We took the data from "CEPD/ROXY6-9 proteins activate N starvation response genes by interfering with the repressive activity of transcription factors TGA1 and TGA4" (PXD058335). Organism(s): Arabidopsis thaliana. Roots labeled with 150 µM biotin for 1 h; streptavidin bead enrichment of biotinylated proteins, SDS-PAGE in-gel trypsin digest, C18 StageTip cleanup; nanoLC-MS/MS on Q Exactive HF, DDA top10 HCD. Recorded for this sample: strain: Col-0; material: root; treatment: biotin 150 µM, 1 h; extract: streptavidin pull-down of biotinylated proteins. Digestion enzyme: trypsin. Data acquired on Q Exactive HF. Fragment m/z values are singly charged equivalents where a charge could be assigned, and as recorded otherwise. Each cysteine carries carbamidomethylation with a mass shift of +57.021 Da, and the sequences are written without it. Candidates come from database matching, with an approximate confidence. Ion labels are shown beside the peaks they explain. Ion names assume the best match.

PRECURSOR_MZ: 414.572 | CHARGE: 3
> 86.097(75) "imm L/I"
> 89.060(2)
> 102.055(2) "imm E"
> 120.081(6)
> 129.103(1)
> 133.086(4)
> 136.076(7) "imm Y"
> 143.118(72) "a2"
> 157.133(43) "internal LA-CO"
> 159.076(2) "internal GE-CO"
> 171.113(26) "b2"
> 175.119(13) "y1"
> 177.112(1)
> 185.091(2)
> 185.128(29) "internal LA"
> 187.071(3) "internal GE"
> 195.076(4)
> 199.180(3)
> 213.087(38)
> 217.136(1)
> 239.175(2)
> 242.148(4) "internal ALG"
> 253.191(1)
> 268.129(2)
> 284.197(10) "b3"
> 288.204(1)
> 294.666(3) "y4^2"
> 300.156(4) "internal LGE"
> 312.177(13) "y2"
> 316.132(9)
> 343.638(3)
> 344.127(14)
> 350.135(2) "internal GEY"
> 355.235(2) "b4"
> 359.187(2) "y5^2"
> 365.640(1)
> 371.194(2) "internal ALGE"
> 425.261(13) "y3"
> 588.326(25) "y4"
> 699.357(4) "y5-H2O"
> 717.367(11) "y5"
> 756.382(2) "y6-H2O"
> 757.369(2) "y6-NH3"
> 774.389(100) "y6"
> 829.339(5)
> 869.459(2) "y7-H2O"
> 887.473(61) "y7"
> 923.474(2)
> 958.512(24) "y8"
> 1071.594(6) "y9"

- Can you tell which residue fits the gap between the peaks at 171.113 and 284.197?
  They sit 113.084 apart, and that matches leucine or isoleucine (L/I) (residue mass 113.084).

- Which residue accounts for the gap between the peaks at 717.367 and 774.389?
  Delta = 57.022; match: glycine (G) (residue mass 57.021).

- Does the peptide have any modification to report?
  Nope.

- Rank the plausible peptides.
  GLLALGEYLHR
P(correct): 99%